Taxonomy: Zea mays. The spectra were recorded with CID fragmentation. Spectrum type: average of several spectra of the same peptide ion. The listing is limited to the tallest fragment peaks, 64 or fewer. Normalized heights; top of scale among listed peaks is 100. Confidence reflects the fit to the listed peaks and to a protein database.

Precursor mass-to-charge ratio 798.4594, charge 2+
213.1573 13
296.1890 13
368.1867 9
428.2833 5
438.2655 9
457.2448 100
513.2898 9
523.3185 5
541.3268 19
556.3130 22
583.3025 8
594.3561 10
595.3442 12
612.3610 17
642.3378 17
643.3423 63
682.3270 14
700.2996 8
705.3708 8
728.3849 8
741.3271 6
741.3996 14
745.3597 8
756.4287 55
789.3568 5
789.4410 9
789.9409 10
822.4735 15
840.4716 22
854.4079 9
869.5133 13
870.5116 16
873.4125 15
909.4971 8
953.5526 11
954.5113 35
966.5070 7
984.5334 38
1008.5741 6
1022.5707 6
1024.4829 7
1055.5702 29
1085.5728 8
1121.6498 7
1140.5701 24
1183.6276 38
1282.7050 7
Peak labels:
b2: 213.16
b3-H2O: 296.19
y4: 457.24
b5-H2O: 523.32
b5: 541.33
y5: 556.31
b6-H2O: 594.36
b6-NH3: 595.34
b6: 612.36
y6: 643.34
y7: 756.43
precursor-H2O 2+: 789.44
precursor-NH3 2+: 789.94
b8: 840.47
y8: 869.51
b9: 953.55
y9: 984.53
b10-H2O: 1022.57
y10: 1055.57
b11-H2O: 1121.65
y11: 1183.63
y12: 1282.71
Candidate: IVTVQADLLSVPANR (confident)
Chemical formula: C70H122N20O22
Matched intensity: 65%
Backbone bonds with an ion: 10 of 14
Order taken from the database: I1-V2, P12-R15